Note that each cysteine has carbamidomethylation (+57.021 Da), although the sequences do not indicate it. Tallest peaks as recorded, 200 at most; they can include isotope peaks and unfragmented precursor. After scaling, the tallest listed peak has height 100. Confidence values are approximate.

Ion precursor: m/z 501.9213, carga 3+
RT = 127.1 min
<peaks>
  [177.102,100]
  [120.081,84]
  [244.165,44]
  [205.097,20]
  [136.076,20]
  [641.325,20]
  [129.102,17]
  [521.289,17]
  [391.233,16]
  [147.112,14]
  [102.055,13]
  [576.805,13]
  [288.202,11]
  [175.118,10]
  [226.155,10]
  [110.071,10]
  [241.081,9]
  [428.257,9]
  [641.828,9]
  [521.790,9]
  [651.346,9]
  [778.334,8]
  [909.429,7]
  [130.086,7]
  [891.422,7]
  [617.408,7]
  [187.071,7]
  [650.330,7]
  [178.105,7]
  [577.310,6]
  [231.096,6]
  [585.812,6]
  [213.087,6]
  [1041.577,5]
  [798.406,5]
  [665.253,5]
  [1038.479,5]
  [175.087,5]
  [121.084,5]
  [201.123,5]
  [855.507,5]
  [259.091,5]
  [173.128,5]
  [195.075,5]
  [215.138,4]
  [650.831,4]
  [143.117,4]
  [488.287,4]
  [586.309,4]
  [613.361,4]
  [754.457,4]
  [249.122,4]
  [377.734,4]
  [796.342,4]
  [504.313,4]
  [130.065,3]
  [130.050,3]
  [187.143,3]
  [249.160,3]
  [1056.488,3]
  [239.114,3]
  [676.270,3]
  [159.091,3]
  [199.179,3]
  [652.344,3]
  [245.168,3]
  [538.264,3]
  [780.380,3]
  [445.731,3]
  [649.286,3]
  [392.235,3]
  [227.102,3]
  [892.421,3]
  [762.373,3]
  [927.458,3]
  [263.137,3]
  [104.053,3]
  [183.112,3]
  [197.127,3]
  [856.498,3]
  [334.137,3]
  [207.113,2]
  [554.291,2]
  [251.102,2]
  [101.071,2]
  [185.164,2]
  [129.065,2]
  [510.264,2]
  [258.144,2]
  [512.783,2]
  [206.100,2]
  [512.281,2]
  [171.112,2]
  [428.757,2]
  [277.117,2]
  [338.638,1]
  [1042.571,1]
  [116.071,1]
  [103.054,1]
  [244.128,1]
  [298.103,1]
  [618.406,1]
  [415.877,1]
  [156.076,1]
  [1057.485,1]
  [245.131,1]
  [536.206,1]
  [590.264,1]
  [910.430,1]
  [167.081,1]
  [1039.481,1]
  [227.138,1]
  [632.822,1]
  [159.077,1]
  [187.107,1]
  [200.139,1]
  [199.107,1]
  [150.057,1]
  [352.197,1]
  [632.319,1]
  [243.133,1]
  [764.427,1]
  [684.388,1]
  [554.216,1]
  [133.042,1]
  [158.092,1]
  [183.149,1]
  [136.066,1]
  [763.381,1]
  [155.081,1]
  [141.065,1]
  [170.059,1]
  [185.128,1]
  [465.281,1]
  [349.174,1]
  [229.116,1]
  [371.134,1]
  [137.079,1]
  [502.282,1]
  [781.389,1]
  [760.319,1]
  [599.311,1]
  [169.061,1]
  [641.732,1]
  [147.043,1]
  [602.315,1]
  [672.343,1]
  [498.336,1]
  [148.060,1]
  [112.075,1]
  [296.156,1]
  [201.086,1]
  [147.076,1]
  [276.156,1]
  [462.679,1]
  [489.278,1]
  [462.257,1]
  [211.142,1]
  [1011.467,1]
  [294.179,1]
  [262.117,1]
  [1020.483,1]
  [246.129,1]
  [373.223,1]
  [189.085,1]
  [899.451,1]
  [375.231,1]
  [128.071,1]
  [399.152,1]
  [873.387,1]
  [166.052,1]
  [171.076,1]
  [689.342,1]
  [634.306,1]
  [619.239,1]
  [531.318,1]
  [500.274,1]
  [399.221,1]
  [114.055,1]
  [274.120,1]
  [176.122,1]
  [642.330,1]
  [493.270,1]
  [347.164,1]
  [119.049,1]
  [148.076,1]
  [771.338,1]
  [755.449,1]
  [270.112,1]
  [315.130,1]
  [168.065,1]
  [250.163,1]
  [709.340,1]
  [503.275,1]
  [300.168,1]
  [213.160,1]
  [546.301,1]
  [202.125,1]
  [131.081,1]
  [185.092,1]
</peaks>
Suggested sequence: GFEEGETHLIFPK
Est. probability: 99%
Not ruled out: none close
Modifications: none
Calculated mass: 1502.7405 Da
Error: +1.0 ppm
Protein's organism: Homo sapiens
Order not shown by the fragments: G1-F2, G5-E6
Peaks accounted for: imm. E 102.055, imm. H 110.071, imm. F 120.081, imm. F 13C 121.084, y1-H2O 129.102, y1-NH3 130.086, y1 147.112, internal-EG-CO 159.077, internal-EG-H2O 169.061, a2 177.102, a2 13C 178.105, internal-EG 187.071, b2 205.097, b2 13C 206.100, internal-ET-H2O 213.087, y2-H2O 226.155, y2-NH3 227.138, internal-ET 231.096, internal-TH 239.114, internal-EE-H2O 241.081, y2 244.165, y2 13C 245.168, internal-FE-CO 249.122, internal-EE 259.091, internal-FE 277.117, b3 334.137, internal-THL 352.197, y3-H2O 373.223, y6²⁺ 377.734, y3 391.233, y3 13C 392.235, y7²⁺ 428.257, y7²⁺ 13C 428.757, internal-THLI 465.281, y4 504.313, y9-H2O²⁺ 512.281, y9-H2O²⁺ 13C 512.783, y9²⁺ 521.289, y9²⁺ 13C 521.790, y10-H2O²⁺ 576.805, y10-H2O²⁺ 13C 577.310, y10²⁺ 585.812, y10²⁺ 13C 586.309, y5 617.408, y11-H2O²⁺ 641.325, y11-H2O²⁺ 13C 641.828, y11-H2O²⁺ 13C2 642.330, y11²⁺ 650.330, y11²⁺ 13C 650.831, y6 754.457, y7 855.507, y9 1041.577, y9 13C 1042.571

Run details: The sample originates from Homo sapiens. Recorded for this sample: material: colorectal tissue, microdissected cells (FFPE); clinical group: normal mucosa. Note that fragmentation was by HCD.